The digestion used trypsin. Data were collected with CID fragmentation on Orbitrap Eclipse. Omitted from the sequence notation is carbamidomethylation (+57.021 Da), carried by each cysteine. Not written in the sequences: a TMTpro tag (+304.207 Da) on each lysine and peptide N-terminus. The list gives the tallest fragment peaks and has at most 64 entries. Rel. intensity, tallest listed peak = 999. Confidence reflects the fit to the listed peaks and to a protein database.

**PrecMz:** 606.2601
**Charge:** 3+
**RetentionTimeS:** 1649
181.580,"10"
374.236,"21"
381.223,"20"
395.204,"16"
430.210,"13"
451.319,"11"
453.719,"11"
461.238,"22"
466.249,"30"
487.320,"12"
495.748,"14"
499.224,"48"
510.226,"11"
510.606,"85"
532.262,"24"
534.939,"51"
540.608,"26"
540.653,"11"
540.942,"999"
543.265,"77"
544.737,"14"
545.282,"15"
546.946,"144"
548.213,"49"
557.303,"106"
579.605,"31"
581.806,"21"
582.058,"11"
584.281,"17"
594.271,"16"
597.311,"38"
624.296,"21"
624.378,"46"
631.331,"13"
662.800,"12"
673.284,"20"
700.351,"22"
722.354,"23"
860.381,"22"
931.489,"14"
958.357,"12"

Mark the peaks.
381.223: b4-98^2
395.204: y3
430.210: b4^2
461.238: b5-98^2
487.320: b2-98
499.224: y8-98^2
510.226: b5^2
532.262: y4
544.737: b6-98^2
548.213: y8^2
557.303: a2
594.271: b7-98^2
624.296: y10-98^2
624.378: b3-98
631.331: y5
662.800: b8-98^2
673.284: y10^2
700.351: y6-98
722.354: b3
860.381: y7-98
958.357: y7

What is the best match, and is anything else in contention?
{"S(+79.97)LHHCS(+79.97)VHYGR": 0.99}

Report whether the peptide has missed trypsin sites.
Missed cleavages: none.

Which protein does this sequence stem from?
Inactive rhomboid protein 2 (Rhbdf2, Q80WQ6), residues 113 to 123.

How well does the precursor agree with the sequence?
Against the calculated m/z of 606.2607, the error is -0.9 ppm.

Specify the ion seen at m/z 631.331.
At m/z 631.331: y5, corresponding to the last 5 residues (VHYGR), charge 1+.